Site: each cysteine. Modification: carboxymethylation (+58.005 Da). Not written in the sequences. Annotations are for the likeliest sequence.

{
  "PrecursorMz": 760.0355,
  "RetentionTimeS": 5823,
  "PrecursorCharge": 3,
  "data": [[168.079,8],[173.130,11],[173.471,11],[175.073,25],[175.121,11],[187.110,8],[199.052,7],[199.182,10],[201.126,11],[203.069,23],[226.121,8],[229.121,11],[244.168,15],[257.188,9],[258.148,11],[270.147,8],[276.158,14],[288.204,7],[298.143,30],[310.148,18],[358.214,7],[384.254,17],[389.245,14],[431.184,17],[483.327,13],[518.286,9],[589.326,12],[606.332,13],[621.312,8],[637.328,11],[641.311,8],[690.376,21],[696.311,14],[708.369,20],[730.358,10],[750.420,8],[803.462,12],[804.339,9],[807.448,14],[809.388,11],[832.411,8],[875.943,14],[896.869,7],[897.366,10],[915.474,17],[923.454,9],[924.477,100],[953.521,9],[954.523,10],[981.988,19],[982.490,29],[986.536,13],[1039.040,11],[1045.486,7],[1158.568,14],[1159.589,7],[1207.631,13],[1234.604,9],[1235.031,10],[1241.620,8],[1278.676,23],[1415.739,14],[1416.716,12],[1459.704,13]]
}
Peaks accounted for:
173.130  internal SL-28
175.073  a2
201.126  internal SL
203.069  b2
229.121  internal LD
258.148  y2-18
276.158  y2
298.143  b3-18
389.245  y3
431.184  b4
518.286  y4
589.326  y5
641.311  internal PSFTHA
690.376  y6
708.369  y12^2
803.462  y7
875.943  y15^2
915.474  y16-18^2
924.477  y16^2
981.988  y17^2
982.490  y17^2 iso1
1207.631  y10
1278.676  y11
1415.739  y12
Proposed sequence: DSLDPSFTHAM[+31.9898]QLLTAEIEK, very likely
Modified residues: dioxidation on M11 | Molecular formula: C98H156N24O36S | Monoisotopic mass: 2277.0835 Da | Precursor mass error: +0.5 ppm | Precursor neutral mass: 2277.085 Da | Stretches of unproven order: D1-S2, S6-T8, M11-L13, E19-K20

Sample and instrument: The specimen is from Sus scrofa. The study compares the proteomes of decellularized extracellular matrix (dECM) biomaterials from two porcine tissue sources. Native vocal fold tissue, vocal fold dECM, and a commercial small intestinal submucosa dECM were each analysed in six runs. Recorded for this sample: material: small intestinal submucosa; treatment: decellularized (commercial). Enzyme used for proteolysis: trypsin. What were the spectra measured on? Orbitrap Fusion.